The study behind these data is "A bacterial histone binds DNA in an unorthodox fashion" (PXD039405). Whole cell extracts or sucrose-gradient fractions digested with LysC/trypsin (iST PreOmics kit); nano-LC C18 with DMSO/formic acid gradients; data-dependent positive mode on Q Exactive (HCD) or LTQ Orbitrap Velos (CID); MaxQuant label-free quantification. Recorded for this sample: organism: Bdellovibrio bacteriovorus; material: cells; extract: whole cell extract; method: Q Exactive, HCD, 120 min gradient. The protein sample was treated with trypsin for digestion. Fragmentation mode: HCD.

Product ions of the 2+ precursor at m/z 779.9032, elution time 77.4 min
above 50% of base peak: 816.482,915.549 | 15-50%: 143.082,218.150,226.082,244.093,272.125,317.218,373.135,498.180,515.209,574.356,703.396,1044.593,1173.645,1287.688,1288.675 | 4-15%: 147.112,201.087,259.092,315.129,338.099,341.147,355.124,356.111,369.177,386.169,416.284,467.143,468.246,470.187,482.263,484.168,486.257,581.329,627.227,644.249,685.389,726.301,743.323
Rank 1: AAENEEVIEGTVVAK [very high, 99%]
PTMs: none
Elemental formula: C66H111N17O26
Calculated mass: 1557.7886 Da
Explained intensity: 86%
Precursor neutral mass: 1557.792 Da
Stretches of unproven order: G10-T11
Peaks accounted for: 816.48 y8+, 915.55 y9+, 703.40 y7+, 1044.59 y10+, 574.36 y6+, 244.09 int. EN, 143.08 b2+, 317.22 y3+, 373.14 int. ENE, 218.15 y2+, 1173.65 y11+, 226.08 int. EN-H2O, 1287.69 y12+, 515.21 b5+, 272.13 b3+, 498.18 b5-NH3+, 627.23 b6-NH3+, 416.28 y4+, 355.12 int. ENE-H2O, 644.25 b6+, 147.11 y1+, 726.30 b7-NH3+, 685.39 y7-H2O+, 201.09 int. AE, 743.32 b7+, 259.09 int. EE, 386.17 b4+, 315.13 int. AEN